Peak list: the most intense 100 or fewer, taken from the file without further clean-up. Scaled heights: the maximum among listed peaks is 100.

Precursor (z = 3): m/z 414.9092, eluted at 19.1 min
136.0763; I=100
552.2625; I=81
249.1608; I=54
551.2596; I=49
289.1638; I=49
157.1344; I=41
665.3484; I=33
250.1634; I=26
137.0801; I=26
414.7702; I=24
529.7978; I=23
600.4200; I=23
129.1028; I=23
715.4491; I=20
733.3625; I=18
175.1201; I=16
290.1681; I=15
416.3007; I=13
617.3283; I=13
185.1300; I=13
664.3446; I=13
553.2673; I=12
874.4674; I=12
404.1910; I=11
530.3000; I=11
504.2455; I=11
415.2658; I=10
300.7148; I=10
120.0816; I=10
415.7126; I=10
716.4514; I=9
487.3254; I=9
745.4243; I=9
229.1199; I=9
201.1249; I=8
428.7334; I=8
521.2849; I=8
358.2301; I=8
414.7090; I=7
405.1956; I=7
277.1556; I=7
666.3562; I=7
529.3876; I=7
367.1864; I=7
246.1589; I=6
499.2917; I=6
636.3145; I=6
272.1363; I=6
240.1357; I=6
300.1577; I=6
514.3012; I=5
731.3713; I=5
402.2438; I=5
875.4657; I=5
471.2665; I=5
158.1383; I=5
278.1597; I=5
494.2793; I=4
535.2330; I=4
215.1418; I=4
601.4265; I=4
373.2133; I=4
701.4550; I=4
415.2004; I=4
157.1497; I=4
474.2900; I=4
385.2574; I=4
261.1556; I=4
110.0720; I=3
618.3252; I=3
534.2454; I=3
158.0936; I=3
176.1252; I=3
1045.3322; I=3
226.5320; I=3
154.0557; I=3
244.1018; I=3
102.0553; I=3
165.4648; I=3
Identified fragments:
175.1201  y1
246.1589  y2
504.2455  y4
617.3283  y5
745.4243  y6
373.2133  y6 2+
874.4674  y7
494.2793  y8 2+
529.7978  y9 2+
185.1300  b2
158.0936  y1-NH3
428.7334  y7-H2O 2+
521.2849  y9-NH3 2+
157.1344  a2
102.0553  imm(E)
158.1383  a2 isotope
176.1252  y1 isotope
530.3000  y9 2+ isotope
875.4657  y7 isotope
What it could be: {"AIAIEKLEEAR": "99%"}
Modifications: none
Theoretical neutral mass: 1241.6980 Da
Cleavages seen: 8 of 10
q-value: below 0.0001
Observed mass: 1241.706 Da
Order not shown by the fragments: A1-I2

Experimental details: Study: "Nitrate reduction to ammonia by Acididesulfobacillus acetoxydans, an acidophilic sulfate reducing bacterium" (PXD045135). Sampled organism(s): Acididesulfobacillus acetoxydans. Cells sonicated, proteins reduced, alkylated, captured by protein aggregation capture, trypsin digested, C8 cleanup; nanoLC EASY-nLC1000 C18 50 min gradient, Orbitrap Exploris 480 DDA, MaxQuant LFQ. Sample conditions: strain: DSM 29876; material: cells; medium: anoxic basal medium with glycerol and yeast extract; time: mid-exponential phase; treatment: nitrate as electron acceptor (20 mM nitrate). Peptides were generated by digestion with trypsin. Spectra were acquired by HCD fragmentation; the instrument was Orbitrap Exploris 480.